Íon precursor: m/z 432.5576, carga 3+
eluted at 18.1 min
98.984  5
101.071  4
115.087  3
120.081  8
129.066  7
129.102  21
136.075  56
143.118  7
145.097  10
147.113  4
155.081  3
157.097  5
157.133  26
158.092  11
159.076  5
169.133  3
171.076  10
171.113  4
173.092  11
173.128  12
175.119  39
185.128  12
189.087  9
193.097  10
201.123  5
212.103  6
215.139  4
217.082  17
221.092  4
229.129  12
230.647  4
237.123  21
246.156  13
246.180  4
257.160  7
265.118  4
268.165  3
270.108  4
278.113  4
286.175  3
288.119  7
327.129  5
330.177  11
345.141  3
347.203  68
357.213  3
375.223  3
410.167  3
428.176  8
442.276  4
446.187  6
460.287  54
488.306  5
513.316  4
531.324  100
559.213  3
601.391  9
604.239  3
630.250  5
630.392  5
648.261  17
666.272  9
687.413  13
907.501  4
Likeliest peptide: TDATGYGVALTAR, probability 99%
Elemental formula: C55H90N16O20
Calculated monoisotopic mass: 1294.6517 Da
Mass error: -0.6 ppm
Bonds covered: 11 of 12
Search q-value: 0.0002
Protein match: Glutamate dehydrogenase (COPRO5265_0158, B5Y6Y1)
Peak labels:
y5	531.324
y3	347.203
imm. Y	136.075
y4	460.287
y1	175.119
int AL-CO	157.133
int GV-CO	129.102
b2	217.082
b7-H2O	648.261
y7	687.413
y2	246.156
int AL	185.128
y2-NH3	229.129
int AT	173.092
y1-NH3	158.092
y3-NH3	330.177
int AT-CO	145.097
int GY-CO	193.097
a2	189.087
b7	666.272
b5-H2O	428.176
y5-H2O++	257.160
int VA-CO	143.118
b3	288.119
b5	446.187
int TG	159.076
y6	630.392
int GV	157.097
int GY	221.092
y4-H2O	442.276
b3-H2O	270.108
y4++	230.647
y9	907.501
int VA	171.113
int GYG	278.113
int LT	215.139
y5-H2O	513.316
int ALT	286.175
int ALT-H2O	268.165
int DATG	345.141
int ALTA	357.213
int AT-H2O	155.081

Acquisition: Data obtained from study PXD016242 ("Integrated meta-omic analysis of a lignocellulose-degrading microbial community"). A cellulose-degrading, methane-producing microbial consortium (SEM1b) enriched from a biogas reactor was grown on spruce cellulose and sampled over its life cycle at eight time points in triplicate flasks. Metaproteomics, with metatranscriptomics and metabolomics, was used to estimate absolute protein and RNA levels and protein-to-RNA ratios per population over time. Experimental condition: organism: SEM1b microbial consortium (Ruminiclostridium thermocellum, Coprothermobacter proteolyticus, Methanothermobacter thermautotrophicus and others); material: cells from culture; medium: spruce cellulose medium; time: 13 h. The digestion used trypsin. Fragmentation by HCD; spectra measured on Q Exactive.